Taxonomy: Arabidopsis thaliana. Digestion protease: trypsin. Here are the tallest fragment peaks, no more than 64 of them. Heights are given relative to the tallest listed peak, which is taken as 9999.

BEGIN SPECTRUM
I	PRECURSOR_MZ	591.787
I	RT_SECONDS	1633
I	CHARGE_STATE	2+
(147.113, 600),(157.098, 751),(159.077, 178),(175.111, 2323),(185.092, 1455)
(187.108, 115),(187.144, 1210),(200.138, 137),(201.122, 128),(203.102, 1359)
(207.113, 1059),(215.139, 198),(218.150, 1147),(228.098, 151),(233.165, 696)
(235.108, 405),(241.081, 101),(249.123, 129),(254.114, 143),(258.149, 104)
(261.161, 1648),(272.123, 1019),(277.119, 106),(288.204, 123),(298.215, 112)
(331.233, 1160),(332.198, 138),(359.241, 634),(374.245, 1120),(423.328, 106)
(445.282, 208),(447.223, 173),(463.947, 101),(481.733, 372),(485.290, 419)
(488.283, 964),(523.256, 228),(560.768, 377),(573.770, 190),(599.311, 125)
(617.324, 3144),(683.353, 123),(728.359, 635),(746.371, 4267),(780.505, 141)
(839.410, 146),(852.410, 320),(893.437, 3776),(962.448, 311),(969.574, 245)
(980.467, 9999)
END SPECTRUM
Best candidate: TTSFEEEALR (prob. 99%)
Modifications: none | Elemental formula: C50H79N13O20 | Intensity explained: 72% | Backbone bonds with an ion: 7 of 9 | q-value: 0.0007 | Precursor neutral mass: 1181.559 Da | Order not fixed by the main ion series: L9-R10
Ion assignments:
175.111  a2
185.092  b2-H2O
203.102  b2
207.113  internal SF-CO
235.108  internal SF
249.123  internal FE-CO
272.123  b3-H2O
277.119  internal FE
288.204  y2
359.241  y3
447.223  y7 2+
481.733  y8-H2O 2+
488.283  y4
599.311  y5-H2O
617.324  y5
728.359  y6-H2O
746.371  y6
893.437  y7
980.467  y8